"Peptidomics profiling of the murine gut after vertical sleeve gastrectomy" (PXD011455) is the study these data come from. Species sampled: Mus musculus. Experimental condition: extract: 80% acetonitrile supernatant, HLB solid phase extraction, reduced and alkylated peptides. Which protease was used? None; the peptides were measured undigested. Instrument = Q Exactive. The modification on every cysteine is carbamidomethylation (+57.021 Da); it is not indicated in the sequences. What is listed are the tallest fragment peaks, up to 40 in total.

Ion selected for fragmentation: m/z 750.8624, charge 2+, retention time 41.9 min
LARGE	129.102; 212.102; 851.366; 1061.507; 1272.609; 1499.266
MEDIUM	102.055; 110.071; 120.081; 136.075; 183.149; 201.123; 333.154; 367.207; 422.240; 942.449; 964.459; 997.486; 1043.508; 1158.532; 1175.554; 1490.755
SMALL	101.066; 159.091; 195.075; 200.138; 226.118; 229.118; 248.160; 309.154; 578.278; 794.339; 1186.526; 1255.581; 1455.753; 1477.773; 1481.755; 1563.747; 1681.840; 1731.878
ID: DIPNPIGSENSEKT
Confidence: 99%
PTMs: none; Chemical formula: C62H101N17O26; Theoretical neutral mass: 1499.7104 Da; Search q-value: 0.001; Protein's organism: Bos taurus; Residues whose order the peaks leave open: D1-I2, S8-E9, N10-E12, K13-T14
Peak assignments: 1061.507 [y10] | 1272.609 [y12] | 212.102 [internal PN] | 851.366 [y8] | 201.123 [a2] | 1175.554 [y11] | 1043.508 [y10-H2O] | 102.055 [y1-H2O] | 964.459 [y9] | 422.240 [internal IPNP] | 1158.532 [y11-NH3] | 309.154 [internal PNP] | 229.118 [b2] | 578.278 [y5] | 248.160 [y2] | 1255.581 [y12-NH3] | 794.339 [y7]